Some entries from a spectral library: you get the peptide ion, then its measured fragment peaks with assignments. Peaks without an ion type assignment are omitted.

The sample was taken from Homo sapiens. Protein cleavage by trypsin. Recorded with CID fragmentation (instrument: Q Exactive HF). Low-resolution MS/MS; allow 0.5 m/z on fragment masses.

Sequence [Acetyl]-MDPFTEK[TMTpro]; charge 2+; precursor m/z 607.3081
386.2	2	b(3)
451.4	78	y(1)
452.4	4	y(1) isotope
454.3	9	y(5)-H2O++
463.3	100	y(5)++
505.2	4	a(4)
520.9	51	y(6)++
533.2	8	b(4)
534.2	2	b(4) isotope
563.3	4	y(2)-NH3
580.4	26	y(2)
581.2	3	y(2) isotope
598.3	31	prec-H2O++
616.3	3	b(5)-H2O
634.2	14	b(5)
635.2	2	b(5) isotope
681.4	15	y(3)
682.5	1	y(3) isotope
745.2	51	b(6)-H2O
746.2	9	b(6)-H2O isotope
763.3	9	b(6)
764.2	2	b(6) isotope
925.5	2	y(5)
P(correct): 99%

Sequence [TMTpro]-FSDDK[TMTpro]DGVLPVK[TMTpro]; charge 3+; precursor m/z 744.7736
451.4	27	y(1)
550.3	5	y(2)
647.4	100	y(3)
648.4	22	y(3) isotope
654.3	20	b(3)
655.4	4	b(3) isotope
659.0	86	b(6)++
687.5	18	b(7)++
732.6	34	y(8)++
737.0	37	b(8)++
760.5	30	y(4)
761.4	9	y(4) isotope
769.4	22	b(4)
770.3	5	b(4) isotope
790.0	19	y(9)++
793.4	96	b(9)++
891.6	20	b(11)++
916.6	38	y(6)
917.6	11	y(6) isotope
1585.9	5	b(9)
P(correct): 99%

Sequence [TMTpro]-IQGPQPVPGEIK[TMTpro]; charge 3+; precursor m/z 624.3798
414.9	10	b(5)++
418.3	9	b(1)
424.3	100	y(5)++
451.3	33	y(1)
452.3	6	y(1) isotope
463.4	10	b(6)++
512.9	52	b(7)++
518.4	20	a(2)
522.4	29	y(7)++
546.3	7	b(2)
564.4	18	y(2)
565.5	8	y(2) isotope
603.5	20	b(3)
645.4	13	b(10)-H2O++
693.4	5	y(3)
710.9	13	b(11)++
727.5	5	y(11)++
828.5	30	b(5)
847.5	62	y(5)
848.5	18	y(5) isotope
1024.6	45	b(7)
1025.6	14	b(7) isotope
P(correct): 99%

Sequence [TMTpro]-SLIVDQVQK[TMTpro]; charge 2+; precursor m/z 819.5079
392.2	22	b(1)
451.4	75	y(1)
505.3	32	b(2)
579.4	23	y(2)
618.4	58	b(3)
678.5	31	y(3)
717.5	48	b(4)
718.3	19	b(4) isotope
806.6	72	y(4)
807.6	13	y(4) isotope
810.6	100	prec-H2O++
832.5	70	b(5)
833.5	14	b(5) isotope
921.5	41	y(5)
960.6	29	b(6)
1020.6	37	y(6)
1059.6	58	b(7)
1133.8	18	y(7)
1187.6	39	b(8)
1188.6	20	b(8) isotope
1246.6	20	y(8)
P(correct): 99%